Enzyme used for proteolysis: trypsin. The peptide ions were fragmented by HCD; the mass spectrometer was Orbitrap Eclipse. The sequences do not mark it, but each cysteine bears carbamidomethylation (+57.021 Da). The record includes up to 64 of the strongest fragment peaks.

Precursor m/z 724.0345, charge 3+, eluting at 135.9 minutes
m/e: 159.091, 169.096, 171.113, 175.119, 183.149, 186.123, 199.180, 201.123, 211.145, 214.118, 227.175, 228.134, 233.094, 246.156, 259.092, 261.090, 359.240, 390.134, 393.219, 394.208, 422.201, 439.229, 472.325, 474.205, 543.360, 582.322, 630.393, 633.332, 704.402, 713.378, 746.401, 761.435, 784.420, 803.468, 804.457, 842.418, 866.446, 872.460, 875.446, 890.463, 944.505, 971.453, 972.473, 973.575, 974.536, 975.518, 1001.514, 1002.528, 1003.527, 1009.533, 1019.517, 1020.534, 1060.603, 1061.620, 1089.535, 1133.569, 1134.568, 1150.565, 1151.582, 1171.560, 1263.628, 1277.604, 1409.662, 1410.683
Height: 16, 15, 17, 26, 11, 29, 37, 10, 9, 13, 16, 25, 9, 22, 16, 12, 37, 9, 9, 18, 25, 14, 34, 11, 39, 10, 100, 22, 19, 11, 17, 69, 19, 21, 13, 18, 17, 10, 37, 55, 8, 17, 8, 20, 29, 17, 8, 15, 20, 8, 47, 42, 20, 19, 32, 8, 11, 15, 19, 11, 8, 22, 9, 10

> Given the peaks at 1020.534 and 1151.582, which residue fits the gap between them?
Gap of 131.048 observed, consistent with residue mass 131.040 for methionine (M).

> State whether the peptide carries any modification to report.
No, none to report.

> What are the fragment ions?
ion	m/z
y(1)	175.119
y(2)	246.156
y(3)	359.240
y(4)	472.325
y(5)	543.360
y(6)	630.393
y(7)	761.435
y(8)	890.463
y(9)	1019.517
y(10)	1150.565
y(11)	1263.628
y(17)++	866.446
b(5)	439.229
b(12)	1020.534
b(13)	1151.582
b(15)	1409.662
y(8)-H2O	872.460
y(9)-H2O	1001.514
b(5)-NH3	422.201
b(12)-H2O	1002.528
b(12)-NH3	1003.527
b(13)-H2O	1133.569
b(13)-NH3	1134.568
internal LG	171.113
internal PL-CO	183.149
internal LL-CO	199.180
internal PL	211.145
internal LL	227.175
internal LGG	228.134
internal ME-CO	233.094
internal EE	259.092
internal ME	261.090
internal MEE	390.134

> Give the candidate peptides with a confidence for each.
GNGPLPLGGSGLMEEMSALLAR (99%)

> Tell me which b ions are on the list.
b5, b12, b13 and b15.

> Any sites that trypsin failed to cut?
Count: 0.

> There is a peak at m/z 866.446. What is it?
The identity of the m/z 866.446 peak is y(17)++: the last 17 residues (PLGGSGLMEEMSALLAR), charge 2+.

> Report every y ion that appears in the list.
y1, y2, y3, y4, y5, y6, y7, y8, y9, y10, y11 and y17.